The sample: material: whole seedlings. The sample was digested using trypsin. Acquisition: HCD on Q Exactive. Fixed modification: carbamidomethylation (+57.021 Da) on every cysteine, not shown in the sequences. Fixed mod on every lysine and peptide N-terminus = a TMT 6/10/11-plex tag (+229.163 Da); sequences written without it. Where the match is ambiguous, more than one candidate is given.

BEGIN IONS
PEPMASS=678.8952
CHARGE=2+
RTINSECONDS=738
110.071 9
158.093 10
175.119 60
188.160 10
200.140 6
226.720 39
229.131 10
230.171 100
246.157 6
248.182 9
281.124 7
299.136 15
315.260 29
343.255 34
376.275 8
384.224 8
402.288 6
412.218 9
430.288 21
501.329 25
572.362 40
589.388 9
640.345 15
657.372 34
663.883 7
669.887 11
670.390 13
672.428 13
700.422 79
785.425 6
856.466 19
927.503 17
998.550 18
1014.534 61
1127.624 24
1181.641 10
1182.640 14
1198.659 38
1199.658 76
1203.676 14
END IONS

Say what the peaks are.
175.119 is y1, 246.157 is y2, 657.372 is y6, 785.425 is y7, 856.466 is y8, 927.503 is y9, 1014.534 is y10, 343.255 is b1, 430.288 is b2, 501.329 is b3, 572.362 is b4, 700.422 is b5, 998.550 is b8, 158.093 is y1-NH3, 229.131 is y2-NH3, 640.345 is y6-NH3, 315.260 is a1, 672.428 is a5, 669.887 is precursor-H2O²⁺, 281.124 is PSN-H2O internal, 299.136 is PSN internal, 412.218 is PSNI internal, 230.171 is intact tag, 670.390 is precursor-H2O²⁺ isotope

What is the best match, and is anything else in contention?
LSAAQPSNIAR
Conf.: 0.90
Other possibilities: none found